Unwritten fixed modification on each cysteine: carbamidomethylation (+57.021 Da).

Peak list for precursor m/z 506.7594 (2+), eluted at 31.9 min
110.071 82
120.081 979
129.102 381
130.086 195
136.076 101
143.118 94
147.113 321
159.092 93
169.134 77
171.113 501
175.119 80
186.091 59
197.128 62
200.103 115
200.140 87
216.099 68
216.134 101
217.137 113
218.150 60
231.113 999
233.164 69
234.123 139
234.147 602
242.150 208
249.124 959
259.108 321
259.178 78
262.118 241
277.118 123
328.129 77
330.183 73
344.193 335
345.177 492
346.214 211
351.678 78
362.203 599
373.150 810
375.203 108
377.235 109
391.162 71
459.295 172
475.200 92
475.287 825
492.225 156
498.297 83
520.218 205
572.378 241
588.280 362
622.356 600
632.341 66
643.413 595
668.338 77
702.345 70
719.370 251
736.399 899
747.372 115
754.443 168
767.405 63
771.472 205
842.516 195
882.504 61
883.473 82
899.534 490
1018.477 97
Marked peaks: imm. F = 120.081, y1-H2O = 129.102, y1-NH3 = 130.086, y1 = 147.113, internal QS = 216.099, y2-H2O = 216.134, internal FN-CO = 234.123, y2 = 234.147, a2 = 249.124, b2-H2O = 259.108, internal FN = 262.118, b2 = 277.118, y3-H2O = 344.193, y3-NH3 = 345.177, y3 = 362.203, b3-H2O = 373.150, internal NFI = 375.203, b3 = 391.162, y4 = 475.287, b4-H2O = 520.218, y5 = 622.356, y6-NH3 = 719.370, y6 = 736.399, y7 = 883.473
Assignment: EFNFIQSK
Posterior probability: 0.99
Could also be: none
Formula: C47H69N11O14
Calculated monoisotopic mass: 1011.5025 Da
Error: +1.7 ppm
Intensity explained: 59%
Cleavages seen: 7 of 7
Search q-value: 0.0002
Another precursor seems to contribute: LGAQALLGAAK (2+, m/z 506.81): b2 = 171.113, y2 = 218.150, b3 = 242.150, y5 = 459.295, y6 = 572.378, y7 = 643.413, y8 = 771.472, y10 = 899.534

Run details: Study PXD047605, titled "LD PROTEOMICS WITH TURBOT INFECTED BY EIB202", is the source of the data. This one is from Scophthalmus maximus. Experimental condition: material: liver lipid droplets; time: 48 hours post-injection; treatment: PBS injection (control). The sample was digested using trypsin. Instrument: Q Exactive HF (fragmentation by HCD).